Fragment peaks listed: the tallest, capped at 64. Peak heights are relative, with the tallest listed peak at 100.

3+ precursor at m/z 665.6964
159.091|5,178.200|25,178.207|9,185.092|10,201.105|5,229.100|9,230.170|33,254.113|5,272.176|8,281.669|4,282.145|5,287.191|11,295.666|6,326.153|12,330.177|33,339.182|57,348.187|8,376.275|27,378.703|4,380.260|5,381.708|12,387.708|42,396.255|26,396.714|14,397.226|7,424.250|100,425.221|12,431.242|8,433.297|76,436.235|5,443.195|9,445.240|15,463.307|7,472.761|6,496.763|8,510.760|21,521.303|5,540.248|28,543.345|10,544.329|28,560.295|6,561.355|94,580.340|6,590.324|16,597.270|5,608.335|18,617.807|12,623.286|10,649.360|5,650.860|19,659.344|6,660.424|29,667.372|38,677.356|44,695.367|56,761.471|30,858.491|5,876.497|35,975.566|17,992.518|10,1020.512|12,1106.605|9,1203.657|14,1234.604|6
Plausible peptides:
1. (+229.16)-GHPSSPPMVDTVQGK(+229.16) (confidence 99%)
PTMs: a TMT 6/10/11-plex tag on the N-terminus and a TMT 6/10/11-plex tag on K15
Theoretical neutral mass: 1994.0661 Da
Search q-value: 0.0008
Source protein: Carboxylesterase 1E (Ces1e, Q64176)
Location: 19-33
Taxon: Mus musculus
Termini: one end was not made by the enzyme
Interpreted peaks:
376.275	y1 +K(+229.16)
433.297	y2 +G
561.355	y3 +Q
660.424	y4 +V
761.471	y5 +T
876.497	y6 +D
975.566	y7 +V
1106.605	y8 +M
1203.657	y9 +P
650.860	y10^2+ +P
287.191	b1 +(+229.16)-G
424.250	b2 +H
521.303	b3 +P
608.335	b4 +S
695.367	b5 +S
348.187	b5^2+
396.714	b6^2+ +P
445.240	b7^2+ +P
1020.512	b8 +M
510.760	b8^2+
560.295	b9^2+ +V
1234.604	b10 +D
617.807	b10^2+
543.345	y3-18
544.329	y3-17
858.491	y6-18
590.324	b4-18
295.666	b4-18^2+
677.356	b5-18
339.182	b5-18^2+
387.708	b6-18^2+
436.235	b7-18^2+
396.255	a2
580.340	a4
667.372	a5
992.518	a8
185.092	PS internal
201.105	PM-28 internal
229.100	PM internal
282.145	SPP internal
326.153	PPM internal
425.221	PPMV internal
443.195	PMVD internal
540.248	PPMVD internal
597.270	PSSPPM internal
230.170	cleaved tag

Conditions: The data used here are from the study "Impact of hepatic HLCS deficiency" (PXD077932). This one is from Mus musculus. Recorded for this sample: run type: fraction series; material: liver; genotype: Hlcs floxed; time: 24 h fasted; tmt mix: eGFP-injected control and iCre-injected Hlcs liver knockout; fraction: 13. Protein digestion was performed with trypsin. Data were collected with HCD fragmentation on Orbitrap Fusion Lumos.